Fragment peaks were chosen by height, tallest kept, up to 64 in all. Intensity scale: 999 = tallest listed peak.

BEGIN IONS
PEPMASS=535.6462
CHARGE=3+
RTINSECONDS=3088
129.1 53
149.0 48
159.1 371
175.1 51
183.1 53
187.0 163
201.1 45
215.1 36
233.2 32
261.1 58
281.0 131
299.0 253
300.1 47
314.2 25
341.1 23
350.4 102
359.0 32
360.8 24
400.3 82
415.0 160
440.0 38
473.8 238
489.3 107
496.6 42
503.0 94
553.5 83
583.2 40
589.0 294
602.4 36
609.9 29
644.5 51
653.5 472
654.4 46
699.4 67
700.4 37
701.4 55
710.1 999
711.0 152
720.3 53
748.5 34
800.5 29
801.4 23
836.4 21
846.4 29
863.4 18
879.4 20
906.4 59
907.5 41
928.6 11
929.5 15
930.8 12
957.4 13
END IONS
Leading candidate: SVLEALRHPIQVSR
Estimated probability: 99%
Chemical formula: C70H121N23O20; Monoisotopic mass: 1603.9158 Da; Backbone bonds with an ion: 9 of 13; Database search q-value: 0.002; Source protein: ATPase family AAA domain-containing protein 3A (Atad3a, Q925I1); Precursor neutral mass: 1603.917 Da; Order not fixed by the main ion series: S1-V2, L6-R7, Q11-S13
Interpreted peaks: 159.1 is a(2) | 175.1 is y(1) | 187.0 is b(2) | 350.4 is y(6)^2 | 473.8 is y(12)^3 | 489.3 is y(4) | 553.5 is y(9)^2 | 589.0 is y(10)^2 | 602.4 is y(5) | 653.5 is y(11)^2 | 699.4 is y(6) | 700.4 is y(6) 13C | 710.1 is y(12)^2 | 836.4 is y(7) | 906.4 is b(8) | 907.5 is b(8) 13C

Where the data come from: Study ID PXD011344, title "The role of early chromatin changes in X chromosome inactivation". Species: Mus musculus. Experimental condition: strain: TX1072 female embryonic stem cell line or derived clone; material: embryonic stem cell nuclear extract; extract: anti-FLAG immunoprecipitation, on-bead digest. Proteolytic enzyme: trypsin. These are HCD spectra acquired on Orbitrap Fusion. Fragment m/z values are accurate only to about 0.5.